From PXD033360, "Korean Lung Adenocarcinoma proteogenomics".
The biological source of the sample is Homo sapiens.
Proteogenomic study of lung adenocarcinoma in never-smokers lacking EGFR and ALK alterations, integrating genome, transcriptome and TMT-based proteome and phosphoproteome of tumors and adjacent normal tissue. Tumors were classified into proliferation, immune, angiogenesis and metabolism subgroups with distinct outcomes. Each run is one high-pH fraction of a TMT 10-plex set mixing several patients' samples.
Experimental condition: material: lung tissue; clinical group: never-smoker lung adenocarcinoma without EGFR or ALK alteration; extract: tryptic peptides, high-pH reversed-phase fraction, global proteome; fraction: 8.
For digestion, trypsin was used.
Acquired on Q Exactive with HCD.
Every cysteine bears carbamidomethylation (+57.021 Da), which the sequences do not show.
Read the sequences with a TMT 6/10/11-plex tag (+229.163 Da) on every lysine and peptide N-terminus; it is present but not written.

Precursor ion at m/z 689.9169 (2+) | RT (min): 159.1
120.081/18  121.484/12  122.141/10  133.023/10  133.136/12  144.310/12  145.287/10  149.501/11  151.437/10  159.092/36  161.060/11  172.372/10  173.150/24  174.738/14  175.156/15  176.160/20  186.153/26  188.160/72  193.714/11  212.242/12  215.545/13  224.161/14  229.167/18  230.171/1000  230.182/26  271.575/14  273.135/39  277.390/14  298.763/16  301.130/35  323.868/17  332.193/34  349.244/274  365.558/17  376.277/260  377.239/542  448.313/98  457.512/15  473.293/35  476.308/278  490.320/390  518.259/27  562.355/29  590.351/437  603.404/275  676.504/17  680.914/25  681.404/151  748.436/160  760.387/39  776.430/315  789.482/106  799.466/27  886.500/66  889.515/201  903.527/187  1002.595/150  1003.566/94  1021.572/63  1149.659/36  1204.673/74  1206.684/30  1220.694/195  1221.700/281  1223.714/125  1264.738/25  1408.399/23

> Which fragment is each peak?
immonium F at 120.081, immonium W at 159.092, whole tag at 230.171, internal NW-CO at 273.135, internal NW at 301.130, a1 at 349.244, y1 at 376.277, b1 at 377.239, a2 at 448.313, y2-NH3 at 473.293, b2 at 476.308, y2 at 490.320, a3 at 562.355, b3 at 590.351, y3 at 603.404, p-H2O²⁺ at 680.914, p-NH3²⁺ at 681.404, a4 at 748.436, b4 at 776.430, y4 at 789.482, y5-NH3 at 886.500, b5 at 889.515, y5 at 903.527, y6 at 1002.595, b6 at 1003.566

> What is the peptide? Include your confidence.
FVNWINK
P(correct): 99%